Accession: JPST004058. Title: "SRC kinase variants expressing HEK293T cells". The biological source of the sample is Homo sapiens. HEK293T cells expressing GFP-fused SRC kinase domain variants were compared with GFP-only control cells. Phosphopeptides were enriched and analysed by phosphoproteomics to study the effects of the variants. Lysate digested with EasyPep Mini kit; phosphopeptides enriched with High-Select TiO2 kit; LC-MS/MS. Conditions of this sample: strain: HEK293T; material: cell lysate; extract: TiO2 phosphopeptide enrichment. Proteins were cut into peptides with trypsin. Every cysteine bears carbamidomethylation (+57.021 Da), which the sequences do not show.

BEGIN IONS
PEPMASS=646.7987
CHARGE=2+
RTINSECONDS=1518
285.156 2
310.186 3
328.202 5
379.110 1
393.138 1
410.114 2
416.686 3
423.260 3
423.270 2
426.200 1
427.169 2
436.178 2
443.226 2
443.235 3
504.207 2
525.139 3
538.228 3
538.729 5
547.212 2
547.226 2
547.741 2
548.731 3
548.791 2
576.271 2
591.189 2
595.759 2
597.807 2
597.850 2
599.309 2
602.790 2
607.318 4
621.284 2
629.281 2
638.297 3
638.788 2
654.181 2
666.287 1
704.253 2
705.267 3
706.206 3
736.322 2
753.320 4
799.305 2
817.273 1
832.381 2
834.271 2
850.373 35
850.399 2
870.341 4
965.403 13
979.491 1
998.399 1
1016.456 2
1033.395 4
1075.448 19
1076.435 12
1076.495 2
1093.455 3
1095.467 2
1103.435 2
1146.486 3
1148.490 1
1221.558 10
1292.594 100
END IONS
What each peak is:
- y(3)+, 423.260
- y(4)+, 666.287
- y(5)+, 753.320
- y(6)+, 850.373
- y(7)+, 965.403
- y(8)+, 1093.455
- y(8)++, 547.226
- y(9)+, 1221.558
- b(3)+, 328.202
- b(4)+, 443.226
- b(7)+, 870.341
- b(8)+, 1033.395
- b(9)+, 1146.486
- y(6)-H2O++, 416.686
- y(8)-H2O+, 1075.448
- y(8)-NH3+, 1076.435
- y(8)-H2O++, 538.228
- y(8)-NH3++, 538.729
- b(3)-H2O+, 310.186
- b(4)-NH3+, 426.200
- p-H3PO4++, 597.807
- p-NH3++, 638.297
- p+, 1292.594
- internal-PSY[Phospho]Y, 591.189
Best hit: AKQDPSY[Phospho]YLK
Confidence: 99%
Chemical formula: C56H86N13O20P
Calculated mass: 1291.5850 Da
Matched intensity: 76%
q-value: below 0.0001
Source protein: RING-type E3 ubiquitin-protein ligase PPIL2 (PPIL2, Q13356)
Protein positions: 189-198
Organism: Homo sapiens
Measured neutral mass: 1291.583 Da